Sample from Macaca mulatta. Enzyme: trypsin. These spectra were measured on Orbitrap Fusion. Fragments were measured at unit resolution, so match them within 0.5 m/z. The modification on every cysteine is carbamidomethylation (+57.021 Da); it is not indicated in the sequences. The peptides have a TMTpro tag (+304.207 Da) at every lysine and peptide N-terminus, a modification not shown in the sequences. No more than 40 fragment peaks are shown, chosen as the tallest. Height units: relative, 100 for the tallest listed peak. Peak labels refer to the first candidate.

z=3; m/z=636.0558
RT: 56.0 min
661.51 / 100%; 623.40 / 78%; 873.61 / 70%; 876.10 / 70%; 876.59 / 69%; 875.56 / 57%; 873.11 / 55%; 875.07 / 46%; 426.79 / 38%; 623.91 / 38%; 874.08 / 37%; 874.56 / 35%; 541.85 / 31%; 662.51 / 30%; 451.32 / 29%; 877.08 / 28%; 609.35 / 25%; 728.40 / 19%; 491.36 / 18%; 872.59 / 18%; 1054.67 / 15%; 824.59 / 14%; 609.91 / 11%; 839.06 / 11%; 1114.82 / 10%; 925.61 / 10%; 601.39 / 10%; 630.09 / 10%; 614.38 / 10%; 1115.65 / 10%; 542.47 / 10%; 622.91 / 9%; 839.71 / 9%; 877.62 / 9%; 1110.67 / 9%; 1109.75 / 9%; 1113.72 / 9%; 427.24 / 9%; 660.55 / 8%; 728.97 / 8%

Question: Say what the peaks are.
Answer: 451.32 (y1 +K) | 661.51 (y3 +PI) | 925.61 (y5 +TY) | 1054.67 (y6 +E) | 426.79 (b2 2+ +KD) | 491.36 (b3 2+ +E) | 541.85 (b4 2+ +T) | 623.40 (b5 2+ +Y) | 728.40 (b7 2+ +PI) | 614.38 (b5-H2O 2+) | 824.59 (y4 or a2) | 662.51 (y3 13C)

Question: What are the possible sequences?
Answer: KDETYPIK
Certainty: 0.99